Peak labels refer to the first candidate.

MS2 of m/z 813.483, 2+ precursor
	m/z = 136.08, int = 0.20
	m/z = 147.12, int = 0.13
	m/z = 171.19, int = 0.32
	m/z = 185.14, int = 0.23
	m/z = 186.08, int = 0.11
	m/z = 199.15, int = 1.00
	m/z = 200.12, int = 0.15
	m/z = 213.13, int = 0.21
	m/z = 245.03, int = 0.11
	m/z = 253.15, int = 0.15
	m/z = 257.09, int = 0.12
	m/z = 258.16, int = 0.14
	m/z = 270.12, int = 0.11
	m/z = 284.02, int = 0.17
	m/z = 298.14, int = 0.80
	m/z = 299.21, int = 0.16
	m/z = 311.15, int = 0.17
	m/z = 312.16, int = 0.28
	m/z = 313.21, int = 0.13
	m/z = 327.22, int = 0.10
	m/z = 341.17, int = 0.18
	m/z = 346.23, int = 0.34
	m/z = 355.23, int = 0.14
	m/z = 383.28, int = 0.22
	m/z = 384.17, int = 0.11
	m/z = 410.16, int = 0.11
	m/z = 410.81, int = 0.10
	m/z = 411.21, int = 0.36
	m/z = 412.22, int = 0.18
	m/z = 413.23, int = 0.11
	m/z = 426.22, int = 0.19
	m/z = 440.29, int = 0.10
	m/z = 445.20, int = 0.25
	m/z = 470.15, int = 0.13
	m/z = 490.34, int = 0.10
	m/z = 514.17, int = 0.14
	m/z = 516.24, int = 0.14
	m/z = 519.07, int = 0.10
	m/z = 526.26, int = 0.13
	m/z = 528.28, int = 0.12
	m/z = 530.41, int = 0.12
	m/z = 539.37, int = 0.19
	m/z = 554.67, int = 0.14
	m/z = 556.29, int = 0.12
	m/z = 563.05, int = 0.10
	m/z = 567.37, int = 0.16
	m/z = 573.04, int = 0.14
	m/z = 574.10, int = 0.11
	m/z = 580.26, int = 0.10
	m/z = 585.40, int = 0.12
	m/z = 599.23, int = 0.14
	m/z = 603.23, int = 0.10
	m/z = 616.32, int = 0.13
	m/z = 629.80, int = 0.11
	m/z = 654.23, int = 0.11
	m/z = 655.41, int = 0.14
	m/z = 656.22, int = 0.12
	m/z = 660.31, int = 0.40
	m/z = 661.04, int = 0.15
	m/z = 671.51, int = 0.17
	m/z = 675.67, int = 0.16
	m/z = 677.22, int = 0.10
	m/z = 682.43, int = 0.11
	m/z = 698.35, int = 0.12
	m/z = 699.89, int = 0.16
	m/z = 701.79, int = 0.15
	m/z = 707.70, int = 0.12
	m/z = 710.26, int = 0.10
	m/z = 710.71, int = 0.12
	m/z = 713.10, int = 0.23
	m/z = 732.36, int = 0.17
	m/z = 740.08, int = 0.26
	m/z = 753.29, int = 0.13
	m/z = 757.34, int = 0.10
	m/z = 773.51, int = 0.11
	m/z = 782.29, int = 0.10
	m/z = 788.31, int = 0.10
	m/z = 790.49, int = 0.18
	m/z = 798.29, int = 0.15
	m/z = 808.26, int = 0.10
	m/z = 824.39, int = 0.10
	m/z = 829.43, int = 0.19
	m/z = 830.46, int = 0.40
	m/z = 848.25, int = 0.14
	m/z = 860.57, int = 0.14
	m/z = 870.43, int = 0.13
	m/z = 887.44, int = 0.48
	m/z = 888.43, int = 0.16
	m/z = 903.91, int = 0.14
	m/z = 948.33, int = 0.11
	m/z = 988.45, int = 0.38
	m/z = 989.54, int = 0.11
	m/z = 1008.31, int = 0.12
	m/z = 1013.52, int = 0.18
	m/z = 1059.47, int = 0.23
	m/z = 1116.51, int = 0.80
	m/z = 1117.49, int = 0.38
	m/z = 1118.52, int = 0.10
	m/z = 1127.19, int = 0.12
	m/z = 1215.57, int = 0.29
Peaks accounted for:
- 147.12: y1 +K
- 346.23: y3 +AQ
- 445.20: y4 +V
- 516.24: y5 +A
- 603.23: y6 +S
- 660.31: y7 +G
- 773.51: y8 +I
- 830.46: y9 +G
- 887.44: y10 +G
- 988.45: y11 +T
- 1059.47: y12 +A
- 530.41: y12^2+
- 1116.51: y13 +G
- 1215.57: y14 +V
- 199.15: b2 +VV
- 298.14: b3 +V
- 411.21: b4 +I
- 567.37: b6 +VG
- 257.09: y2-H2O
- 870.43: y10-NH3
- 171.19: a2
- 270.12: a3
- 383.28: a4
- 539.37: a6
- 888.43: y10 isotope
- 989.54: y11 isotope
- 1117.49: y13 isotope
Putative peptide: VVVIVGATGGIGSAVAQK
Confidence: very high, 99%
Modified residues: none | Explained intensity: 45% | Backbone bonds with an ion: 15 of 17 | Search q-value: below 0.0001 | Source protein: Short-chain dehydrogenase/reductase SDR (Tery_3927, Q10XR6) | Location: 5-22 | Residues whose order the peaks leave open: A16-Q17

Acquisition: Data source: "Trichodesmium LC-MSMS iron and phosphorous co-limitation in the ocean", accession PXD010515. Organism: Trichodesmium erythraeum IMS101. For digestion, trypsin was used. MS instrument: Orbitrap Fusion. Fragments were measured at unit resolution, so match them within 0.5 m/z.